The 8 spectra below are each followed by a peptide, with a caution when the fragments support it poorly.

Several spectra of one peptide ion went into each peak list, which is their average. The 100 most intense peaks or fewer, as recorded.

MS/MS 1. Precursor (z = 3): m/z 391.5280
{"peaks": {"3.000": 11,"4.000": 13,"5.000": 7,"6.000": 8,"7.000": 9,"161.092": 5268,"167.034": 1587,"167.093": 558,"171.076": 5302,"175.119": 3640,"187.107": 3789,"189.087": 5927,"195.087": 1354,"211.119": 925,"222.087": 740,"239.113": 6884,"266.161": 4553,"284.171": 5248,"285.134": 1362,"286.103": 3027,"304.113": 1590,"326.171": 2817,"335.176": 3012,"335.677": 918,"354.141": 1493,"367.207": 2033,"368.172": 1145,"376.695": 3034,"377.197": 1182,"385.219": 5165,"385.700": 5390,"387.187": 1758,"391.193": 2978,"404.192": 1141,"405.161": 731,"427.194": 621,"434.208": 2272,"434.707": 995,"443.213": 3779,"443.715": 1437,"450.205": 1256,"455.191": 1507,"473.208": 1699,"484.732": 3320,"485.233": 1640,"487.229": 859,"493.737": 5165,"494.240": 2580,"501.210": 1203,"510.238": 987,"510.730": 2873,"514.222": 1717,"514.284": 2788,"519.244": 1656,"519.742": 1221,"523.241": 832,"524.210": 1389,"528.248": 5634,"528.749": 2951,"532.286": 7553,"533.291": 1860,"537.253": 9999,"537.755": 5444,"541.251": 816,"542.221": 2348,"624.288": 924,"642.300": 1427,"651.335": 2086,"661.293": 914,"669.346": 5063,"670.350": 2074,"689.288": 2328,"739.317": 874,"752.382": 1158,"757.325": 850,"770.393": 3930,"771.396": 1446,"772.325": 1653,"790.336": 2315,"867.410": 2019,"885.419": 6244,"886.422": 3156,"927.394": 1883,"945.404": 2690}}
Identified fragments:
284.17: y2
385.22: y3
532.29: y4
669.35: y5
335.18: y5²⁺
770.39: y6
385.70: y6²⁺
885.42: y7
443.21: y7²⁺
493.74: y8²⁺
537.25: y9²⁺
187.11: b2
266.16: y2-H2O
367.21: y3-H2O
514.28: y4-H2O
651.34: y5-H2O
326.17: y5-H2O²⁺
752.38: y6-H2O
376.70: y6-H2O²⁺
867.41: y7-H2O
434.21: y7-H2O²⁺
484.73: y8-H2O²⁺
528.25: y9-H2O²⁺
161.09: internal-ST-CO
171.08: internal-ST-H2O
189.09: internal-ST
211.12: internal-TH-CO
239.11: internal-TH
285.13: internal-HF
286.10: internal-STD-H2O
304.11: internal-STD
354.14: internal-DTH
405.16: internal-STDT
455.19: internal-TDTH
487.23: internal-THFT
501.21: internal-DTHF
523.24: internal-HFTH
335.68: y5²⁺ 13C
377.20: y6-H2O²⁺ 13C
434.71: y7-H2O²⁺ 13C
443.72: y7²⁺ 13C
485.23: y8-H2O²⁺ 13C
494.24: y8²⁺ 13C
528.75: y9-H2O²⁺ 13C
533.29: y4 13C
537.76: y9²⁺ 13C
670.35: y5 13C
771.40: y6 13C
886.42: y7 13C
ID: VSTDTHFTHK
Confidence in the match: almost certain
Calculated monoisotopic mass: 1171.5622 Da
Backbone bonds with an ion: 8 of 9
Order taken from the database: H9-K10

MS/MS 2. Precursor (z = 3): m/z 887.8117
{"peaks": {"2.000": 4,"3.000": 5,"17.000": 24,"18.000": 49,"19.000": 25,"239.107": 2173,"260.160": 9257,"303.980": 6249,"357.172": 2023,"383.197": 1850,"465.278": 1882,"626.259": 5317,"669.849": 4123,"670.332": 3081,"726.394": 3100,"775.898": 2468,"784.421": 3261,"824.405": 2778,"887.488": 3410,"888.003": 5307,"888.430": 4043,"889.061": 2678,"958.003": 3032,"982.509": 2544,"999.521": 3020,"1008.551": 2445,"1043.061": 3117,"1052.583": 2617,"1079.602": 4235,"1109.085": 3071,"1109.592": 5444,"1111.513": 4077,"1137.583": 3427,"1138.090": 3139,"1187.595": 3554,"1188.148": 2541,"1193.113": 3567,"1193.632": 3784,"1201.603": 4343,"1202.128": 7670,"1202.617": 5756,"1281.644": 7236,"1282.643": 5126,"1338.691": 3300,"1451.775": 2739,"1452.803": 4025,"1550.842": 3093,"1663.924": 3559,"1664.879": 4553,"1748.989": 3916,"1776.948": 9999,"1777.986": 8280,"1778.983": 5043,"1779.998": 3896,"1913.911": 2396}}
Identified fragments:
260.16: y2
357.17: b4
784.42: b8
1079.60: b11
1281.64: b13
1338.69: b14
669.85: b14²⁺
1451.78: b15
726.39: b15²⁺
1550.84: b16
1663.92: b17
1109.09: b22²⁺
1137.58: b23²⁺
1201.60: b24²⁺
1008.55: y19-H2O²⁺
1043.06: b21-NH3²⁺
1193.11: b24-NH3²⁺
239.11: internal-HT
465.28: internal-LIHT
1109.59: b22²⁺ 13C
1138.09: b23²⁺ 13C
1193.63: b24-NH3²⁺ 13C
1282.64: b13 13C
ID: VAGEALSRPVVSDGLVLIHTSN[Deamidated]GQLQ
Confidence in the match: highly likely
Calculated monoisotopic mass: 2660.4133 Da
Backbone bonds with an ion: 11 of 25
Order taken from the database: V1-E4, A5-R8, P9-V11, S12-D13, I18-N22, L25-Q26

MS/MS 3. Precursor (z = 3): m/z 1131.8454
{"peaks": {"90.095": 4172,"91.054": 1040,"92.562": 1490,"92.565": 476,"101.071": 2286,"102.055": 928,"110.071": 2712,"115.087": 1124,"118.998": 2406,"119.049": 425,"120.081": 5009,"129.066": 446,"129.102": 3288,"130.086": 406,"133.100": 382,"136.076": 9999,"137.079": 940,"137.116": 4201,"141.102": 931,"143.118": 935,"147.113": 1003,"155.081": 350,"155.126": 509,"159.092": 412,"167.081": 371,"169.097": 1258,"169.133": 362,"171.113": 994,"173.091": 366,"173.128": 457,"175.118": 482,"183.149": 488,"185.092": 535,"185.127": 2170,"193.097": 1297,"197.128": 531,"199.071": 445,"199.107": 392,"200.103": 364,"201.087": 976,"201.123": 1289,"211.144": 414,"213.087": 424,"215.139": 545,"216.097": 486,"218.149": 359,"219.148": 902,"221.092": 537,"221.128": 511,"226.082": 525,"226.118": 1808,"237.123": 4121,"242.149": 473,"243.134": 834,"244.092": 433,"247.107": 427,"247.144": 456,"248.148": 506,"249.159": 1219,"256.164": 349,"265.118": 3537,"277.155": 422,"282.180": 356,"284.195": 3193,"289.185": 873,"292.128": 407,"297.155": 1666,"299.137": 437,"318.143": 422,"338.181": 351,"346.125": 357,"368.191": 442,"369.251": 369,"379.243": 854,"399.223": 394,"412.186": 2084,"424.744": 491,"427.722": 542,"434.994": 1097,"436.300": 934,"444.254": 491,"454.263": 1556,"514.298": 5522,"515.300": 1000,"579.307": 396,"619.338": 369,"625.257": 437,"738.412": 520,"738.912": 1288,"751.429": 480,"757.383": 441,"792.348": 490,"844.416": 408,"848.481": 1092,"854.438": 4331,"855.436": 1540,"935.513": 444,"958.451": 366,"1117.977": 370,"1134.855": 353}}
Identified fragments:
147.11: y1
218.15: y2
289.19: y3
514.30: y5
265.12: b2
412.19: b3
129.10: y1-H2O
130.09: y1-NH3
201.12: y2-NH3
247.11: b2-H2O
237.12: a2
284.20: internal-VAL
297.16: internal-PQA
368.19: internal-PQAA
399.22: internal-VALD
101.07: imm. Q
102.06: imm. E
110.07: imm. H
120.08: imm. F
136.08: imm. Y
137.08: imm. Y 13C
515.30: y5 13C
ID: TYFVALDDTGHVINSGYQTCAEYDTDPQAAK
Confidence in the match: about even

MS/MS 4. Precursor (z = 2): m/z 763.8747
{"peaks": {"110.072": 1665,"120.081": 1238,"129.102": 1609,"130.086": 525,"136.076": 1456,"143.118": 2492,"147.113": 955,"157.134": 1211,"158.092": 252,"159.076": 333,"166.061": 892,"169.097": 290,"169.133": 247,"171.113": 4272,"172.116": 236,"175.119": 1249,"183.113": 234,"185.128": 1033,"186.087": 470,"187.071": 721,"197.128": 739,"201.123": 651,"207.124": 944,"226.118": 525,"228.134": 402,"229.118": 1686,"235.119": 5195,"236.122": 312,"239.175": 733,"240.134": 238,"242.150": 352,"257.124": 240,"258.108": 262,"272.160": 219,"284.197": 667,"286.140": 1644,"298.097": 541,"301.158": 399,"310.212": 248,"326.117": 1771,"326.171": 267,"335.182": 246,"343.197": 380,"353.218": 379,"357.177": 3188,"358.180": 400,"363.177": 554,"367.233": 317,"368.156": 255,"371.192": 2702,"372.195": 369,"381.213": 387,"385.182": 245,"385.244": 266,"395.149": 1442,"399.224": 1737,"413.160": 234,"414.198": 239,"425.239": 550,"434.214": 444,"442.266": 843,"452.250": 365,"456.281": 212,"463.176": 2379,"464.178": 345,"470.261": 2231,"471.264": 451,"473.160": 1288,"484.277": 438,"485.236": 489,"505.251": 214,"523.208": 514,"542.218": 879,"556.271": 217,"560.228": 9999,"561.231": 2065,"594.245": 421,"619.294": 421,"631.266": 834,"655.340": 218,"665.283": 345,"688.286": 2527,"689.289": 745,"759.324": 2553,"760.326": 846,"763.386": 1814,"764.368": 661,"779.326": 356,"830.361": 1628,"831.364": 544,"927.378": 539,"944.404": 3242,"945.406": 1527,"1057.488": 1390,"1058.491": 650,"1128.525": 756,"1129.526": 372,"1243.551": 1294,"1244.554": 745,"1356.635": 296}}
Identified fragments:
326.12: y2
463.18: y3
560.23: y4
631.27: y5
688.29: y6
759.32: y7
830.36: y8
944.40: y9
1057.49: y10
1128.53: y11
1243.55: y12
1356.64: y13
171.11: b2
284.20: b3
399.22: b4
470.26: b5
542.22: y4-H2O
927.38: y9-NH3
381.21: b4-H2O
452.25: b5-H2O
143.12: a2
442.27: a5
157.13: internal-AI-CO
158.09: internal-NA-CO
159.08: internal-DA-CO
169.10: internal-AP
185.13: internal-AI
186.09: internal-NA
187.07: internal-DA
201.12: internal-ID-CO
207.12: internal-PH-CO
226.12: internal-GAP
228.13: internal-IN
229.12: internal-ID
235.12: internal-PH
257.12: internal-NAA
298.10: internal-HC[Carbamidomethyl]
363.18: internal-GAPH
371.19: internal-AIDA
395.15: internal-PHC[Carbamidomethyl]
414.20: internal-DAIN
110.07: imm. H
120.08: imm. F
172.12: b2 13C
236.12: internal-PH 13C
372.20: internal-AIDA 13C
464.18: y3 13C
471.26: b5 13C
561.23: y4 13C
689.29: y6 13C
760.33: y7 13C
831.36: y8 13C
945.41: y9 13C
1058.49: y10 13C
1129.53: y11 13C
1244.55: y12 13C
ID: VAIDAINAAGAPHC[Carbamidomethyl]F
Confidence in the match: almost certain
Calculated monoisotopic mass: 1525.7347 Da
Backbone bonds with an ion: 12 of 14
Order taken from the database: V1-A2, C14-F15

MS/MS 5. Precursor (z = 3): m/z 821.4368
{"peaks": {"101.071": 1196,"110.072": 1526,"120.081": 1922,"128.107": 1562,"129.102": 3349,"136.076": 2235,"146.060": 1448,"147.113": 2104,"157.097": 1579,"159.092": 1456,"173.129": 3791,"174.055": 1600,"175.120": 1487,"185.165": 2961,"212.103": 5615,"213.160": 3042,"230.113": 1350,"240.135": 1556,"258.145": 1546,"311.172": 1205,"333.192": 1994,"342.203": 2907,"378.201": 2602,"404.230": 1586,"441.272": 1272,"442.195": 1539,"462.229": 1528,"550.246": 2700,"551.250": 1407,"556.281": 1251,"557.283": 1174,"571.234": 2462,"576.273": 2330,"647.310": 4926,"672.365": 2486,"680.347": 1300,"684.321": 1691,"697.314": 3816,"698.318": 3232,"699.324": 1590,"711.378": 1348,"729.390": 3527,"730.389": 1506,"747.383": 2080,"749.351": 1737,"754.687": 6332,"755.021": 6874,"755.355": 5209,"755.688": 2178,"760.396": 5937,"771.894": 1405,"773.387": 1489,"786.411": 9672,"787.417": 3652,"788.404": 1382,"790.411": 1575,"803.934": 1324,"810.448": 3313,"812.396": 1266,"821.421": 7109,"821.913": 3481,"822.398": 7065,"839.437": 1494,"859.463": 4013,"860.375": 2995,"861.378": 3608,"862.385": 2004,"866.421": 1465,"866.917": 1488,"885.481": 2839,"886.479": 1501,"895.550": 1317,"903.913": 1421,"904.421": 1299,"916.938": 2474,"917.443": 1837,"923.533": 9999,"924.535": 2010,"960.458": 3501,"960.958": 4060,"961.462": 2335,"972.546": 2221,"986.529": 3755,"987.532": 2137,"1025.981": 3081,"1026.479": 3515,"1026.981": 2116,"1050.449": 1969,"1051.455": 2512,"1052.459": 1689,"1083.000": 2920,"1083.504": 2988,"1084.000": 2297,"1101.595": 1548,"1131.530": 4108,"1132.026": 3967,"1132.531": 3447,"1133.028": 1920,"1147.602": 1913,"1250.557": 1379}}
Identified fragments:
147.11: y1
462.23: y4
672.37: y6
729.39: y7
786.41: y8
885.48: y9
986.53: y10
788.40: y22³⁺
213.16: b2
342.20: b3
441.27: b4
773.39: b7
129.10: y1-H2O
711.38: y7-H2O
680.35: b12-H2O²⁺
185.17: a2
212.10: internal-GGP
240.14: internal-TVG-H2O
258.15: internal-TVG
311.17: internal-VGGP
101.07: imm. Q
120.08: imm. F
730.39: y7 13C
787.42: y8 13C
886.48: y9 13C
987.53: y10 13C
ID: VLEVQGM[Oxidation]KVFTEVTVGGPLSNNK
Confidence in the match: almost certain
Calculated monoisotopic mass: 2461.2887 Da
Backbone bonds with an ion: 12 of 22
Order taken from the database: Q5-M7, K8-V13, P18-L19, S20-N22

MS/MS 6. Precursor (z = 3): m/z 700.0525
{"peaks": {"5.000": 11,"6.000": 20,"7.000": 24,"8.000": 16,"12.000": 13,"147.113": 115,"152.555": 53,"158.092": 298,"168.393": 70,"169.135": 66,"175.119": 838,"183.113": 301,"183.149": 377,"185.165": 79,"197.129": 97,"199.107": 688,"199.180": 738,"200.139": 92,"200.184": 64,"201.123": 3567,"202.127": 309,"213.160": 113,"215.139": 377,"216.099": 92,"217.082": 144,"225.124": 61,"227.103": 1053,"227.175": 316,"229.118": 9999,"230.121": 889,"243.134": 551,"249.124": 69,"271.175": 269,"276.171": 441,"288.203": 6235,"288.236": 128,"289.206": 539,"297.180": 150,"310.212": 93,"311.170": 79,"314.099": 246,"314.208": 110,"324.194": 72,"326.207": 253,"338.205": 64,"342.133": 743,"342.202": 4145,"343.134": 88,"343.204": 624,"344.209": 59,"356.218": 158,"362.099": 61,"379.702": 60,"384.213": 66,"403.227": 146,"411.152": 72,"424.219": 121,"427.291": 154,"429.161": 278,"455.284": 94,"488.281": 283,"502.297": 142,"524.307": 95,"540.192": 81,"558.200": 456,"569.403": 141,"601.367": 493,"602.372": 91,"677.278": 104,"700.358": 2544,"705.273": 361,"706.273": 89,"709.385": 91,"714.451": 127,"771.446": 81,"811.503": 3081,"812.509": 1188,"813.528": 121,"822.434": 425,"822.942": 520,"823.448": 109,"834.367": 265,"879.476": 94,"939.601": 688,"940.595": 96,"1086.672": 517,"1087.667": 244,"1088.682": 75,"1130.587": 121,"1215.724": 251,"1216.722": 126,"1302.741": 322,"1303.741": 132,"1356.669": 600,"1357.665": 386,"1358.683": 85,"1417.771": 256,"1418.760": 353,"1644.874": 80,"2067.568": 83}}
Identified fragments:
175.12: y1
288.20: y2
403.23: y3
502.30: y4
601.37: y5
714.45: y6
811.50: y7
939.60: y8
1086.67: y9
1302.74: y11
1417.77: y12
709.39: y12²⁺
822.43: y14²⁺
229.12: b2
342.20: b3
455.28: b4
158.09: y1-NH3
271.18: y2-NH3
324.19: b3-H2O
201.12: a2
314.21: a3
427.29: a4
185.17: internal-IV-CO
199.11: internal-PE-CO
199.18: internal-LL-CO
213.16: internal-IV
215.14: internal-EL-CO
217.08: internal-SE
225.12: internal-EL-H2O
227.10: internal-PE
227.18: internal-LL
243.13: internal-EL
276.17: internal-FK
310.21: internal-PIV
338.21: internal-ELL-H2O
342.13: internal-PEN[Deamidated]
356.22: internal-ELL
429.16: internal-PEN[Deamidated]S
524.31: internal-PIVVD
558.20: internal-PEN[Deamidated]SE
705.27: internal-PEN[Deamidated]SEF
200.18: internal-LL-CO 13C
202.13: a2 13C
230.12: b2 13C
289.21: y2 13C
343.13: internal-PEN[Deamidated] 13C
343.20: b3 13C
344.21: b3 13C2
602.37: y5 13C
706.27: internal-PEN[Deamidated]SEF 13C
812.51: y7 13C
822.94: y14²⁺ 13C
823.45: y14²⁺ 13C2
940.60: y8 13C
1087.67: y9 13C
1088.68: y9 13C2
1303.74: y11 13C
1418.76: y12 13C
ID: VELLPEN[Deamidated]SEFKPIVVDLR
Confidence in the match: almost certain
Calculated monoisotopic mass: 2097.1358 Da
Backbone bonds with an ion: 14 of 17
Order taken from the database: V1-E2, P5-E6, S8-E9

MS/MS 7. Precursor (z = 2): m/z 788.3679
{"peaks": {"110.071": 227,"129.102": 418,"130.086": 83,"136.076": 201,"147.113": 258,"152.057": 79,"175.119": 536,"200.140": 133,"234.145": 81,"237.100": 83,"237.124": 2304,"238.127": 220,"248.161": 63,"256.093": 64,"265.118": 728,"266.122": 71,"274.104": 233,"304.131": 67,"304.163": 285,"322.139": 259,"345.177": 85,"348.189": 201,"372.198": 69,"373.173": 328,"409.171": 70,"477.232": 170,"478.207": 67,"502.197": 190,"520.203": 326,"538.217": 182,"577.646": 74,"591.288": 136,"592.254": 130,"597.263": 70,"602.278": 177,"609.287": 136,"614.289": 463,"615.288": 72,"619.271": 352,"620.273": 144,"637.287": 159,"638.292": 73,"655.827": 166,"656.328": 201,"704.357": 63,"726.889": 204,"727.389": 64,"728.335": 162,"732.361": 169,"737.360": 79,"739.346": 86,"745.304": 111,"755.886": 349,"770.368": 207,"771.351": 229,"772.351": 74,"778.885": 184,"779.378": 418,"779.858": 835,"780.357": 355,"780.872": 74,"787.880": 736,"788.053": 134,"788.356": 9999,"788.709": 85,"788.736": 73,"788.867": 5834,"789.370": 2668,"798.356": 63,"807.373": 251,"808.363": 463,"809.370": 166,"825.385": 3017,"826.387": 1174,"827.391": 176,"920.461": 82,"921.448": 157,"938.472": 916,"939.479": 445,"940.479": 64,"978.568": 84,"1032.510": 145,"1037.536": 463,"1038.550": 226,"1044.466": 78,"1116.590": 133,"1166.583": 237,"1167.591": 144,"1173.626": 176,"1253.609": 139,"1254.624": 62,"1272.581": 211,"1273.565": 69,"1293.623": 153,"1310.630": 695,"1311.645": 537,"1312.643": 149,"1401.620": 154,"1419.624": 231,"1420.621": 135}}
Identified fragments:
147.11: y1
234.15: y2
348.19: y3
477.23: y4
614.29: y5
265.12: b2
322.14: b3
409.17: b4
538.22: b5
637.29: b6
129.10: y1-H2O
130.09: y1-NH3
597.26: y5-NH3
808.36: y7-H2O
921.45: y8-H2O
1293.62: y12-H2O
304.13: b3-H2O
520.20: b5-H2O
619.27: b6-H2O
732.36: b7-H2O
237.12: a2
609.29: a6
779.38: parent-H2O²⁺
779.86: parent-NH3²⁺
256.09: internal-GSE-H2O
274.10: internal-GSE
373.17: internal-GSEV
110.07: imm. H
136.08: imm. Y
238.13: a2 13C
266.12: b2 13C
615.29: y5 13C
620.27: b6-H2O 13C
638.29: b6 13C
780.36: parent-NH3²⁺ 13C
780.87: parent-NH3²⁺ 13C2
809.37: y7-H2O 13C
ID: TYGSEVLPN[Deamidated]HENSK
Confidence in the match: almost certain
Calculated monoisotopic mass: 1574.7213 Da
Backbone bonds with an ion: 10 of 13
Order taken from the database: T1-Y2, L7-N9

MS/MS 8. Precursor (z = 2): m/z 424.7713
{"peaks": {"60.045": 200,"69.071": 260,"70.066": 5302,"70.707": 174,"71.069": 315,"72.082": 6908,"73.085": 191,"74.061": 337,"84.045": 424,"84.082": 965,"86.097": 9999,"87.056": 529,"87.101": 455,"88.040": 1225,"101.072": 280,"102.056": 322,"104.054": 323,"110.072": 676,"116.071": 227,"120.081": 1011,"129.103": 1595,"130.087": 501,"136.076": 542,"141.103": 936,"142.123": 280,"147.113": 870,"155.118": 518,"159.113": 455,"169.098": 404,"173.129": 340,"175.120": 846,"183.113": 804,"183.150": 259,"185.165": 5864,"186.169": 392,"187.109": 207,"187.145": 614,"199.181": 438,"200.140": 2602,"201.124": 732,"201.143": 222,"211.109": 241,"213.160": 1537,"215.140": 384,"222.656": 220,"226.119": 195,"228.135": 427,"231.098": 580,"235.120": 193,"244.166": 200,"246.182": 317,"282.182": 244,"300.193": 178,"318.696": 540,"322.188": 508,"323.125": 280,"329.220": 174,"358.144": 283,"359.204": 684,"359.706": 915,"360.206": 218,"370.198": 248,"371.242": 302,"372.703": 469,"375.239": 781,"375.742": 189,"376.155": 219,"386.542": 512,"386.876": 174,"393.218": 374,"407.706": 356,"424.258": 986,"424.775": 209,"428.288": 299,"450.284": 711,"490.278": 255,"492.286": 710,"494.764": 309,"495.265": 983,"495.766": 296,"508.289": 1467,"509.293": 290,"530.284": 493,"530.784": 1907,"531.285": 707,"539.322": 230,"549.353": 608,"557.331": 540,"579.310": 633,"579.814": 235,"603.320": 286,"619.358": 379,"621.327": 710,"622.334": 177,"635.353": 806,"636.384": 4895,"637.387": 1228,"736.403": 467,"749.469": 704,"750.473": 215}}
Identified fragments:
147.11: y1
450.28: y3
549.35: y4
636.38: y5
318.70: y5²⁺
749.47: y6
375.24: y6²⁺
213.16: b2
300.19: b3
129.10: y1-H2O
130.09: y1-NH3
619.36: y5-NH3
282.18: b3-H2O
185.17: a2
424.78: parent²⁺
159.11: internal-SV-CO
169.10: internal-SV-H2O
173.13: internal-LS-CO
183.11: internal-LS-H2O
187.11: internal-SV
201.12: internal-LS
490.28: internal-SVFR
60.05: imm. S
72.08: imm. V
84.08: imm. K-NH3
86.10: imm. L/I
120.08: imm. F
73.09: imm. V 13C
87.10: imm. L/I 13C
186.17: a2 13C
375.74: y6²⁺ 13C
637.39: y5 13C
750.47: y6 13C
ID: VLSVFRK
Confidence in the match: almost certain
Calculated monoisotopic mass: 847.5280 Da
Backbone bonds with an ion: 5 of 6
Order taken from the database: F5-R6

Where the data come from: The sample analysed here came from Escherichia coli. Fragmentation was carried out by HCD.